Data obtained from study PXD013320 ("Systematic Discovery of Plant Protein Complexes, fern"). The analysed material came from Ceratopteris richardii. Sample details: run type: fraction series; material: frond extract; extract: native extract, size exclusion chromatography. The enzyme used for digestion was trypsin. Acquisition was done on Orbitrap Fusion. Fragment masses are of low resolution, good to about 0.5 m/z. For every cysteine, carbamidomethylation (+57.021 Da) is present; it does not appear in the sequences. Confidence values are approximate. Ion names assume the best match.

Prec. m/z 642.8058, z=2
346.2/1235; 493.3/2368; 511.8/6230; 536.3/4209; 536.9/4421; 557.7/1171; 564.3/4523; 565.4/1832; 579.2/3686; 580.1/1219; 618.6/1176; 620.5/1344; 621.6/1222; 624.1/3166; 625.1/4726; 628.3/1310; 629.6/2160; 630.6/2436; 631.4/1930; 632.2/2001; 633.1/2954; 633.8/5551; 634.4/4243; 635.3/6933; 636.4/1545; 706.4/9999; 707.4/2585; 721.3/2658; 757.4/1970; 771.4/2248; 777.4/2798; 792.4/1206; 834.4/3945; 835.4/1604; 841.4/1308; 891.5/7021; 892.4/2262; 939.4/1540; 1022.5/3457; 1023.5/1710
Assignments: y4 346.2, y5 +F 493.3, y6 +A 564.3, y7 +A 635.3, y8 +A 706.4, y9 +A 777.4, y10 +G 834.4, y11 +G 891.5, y12 +M 1022.5, y12 2+ 511.8, b6 579.2, b8 +AA 721.3, b9 +A 792.4, b10 +F 939.4, b7-H2O 632.2, precursor-H2O 2+ 633.8, y6 isotope 565.4, b6 isotope 580.1, y7 isotope 636.4, y8 isotope 707.4, y10 isotope 835.4, y11 isotope 892.4, y12 isotope 1023.5
Ranked matches:
1. FDMGGAAAAFGAAK [secure]
Elemental formula: C57H85N15O17S
Theoretical neutral mass: 1283.5969 Da
Mass error: +0.1 ppm
Intensity explained: 65%
Organism: Ceratopteris richardii
Precursor neutral mass: 1283.597 Da
Order not fixed by the main ion series: F1-D2, G11-K14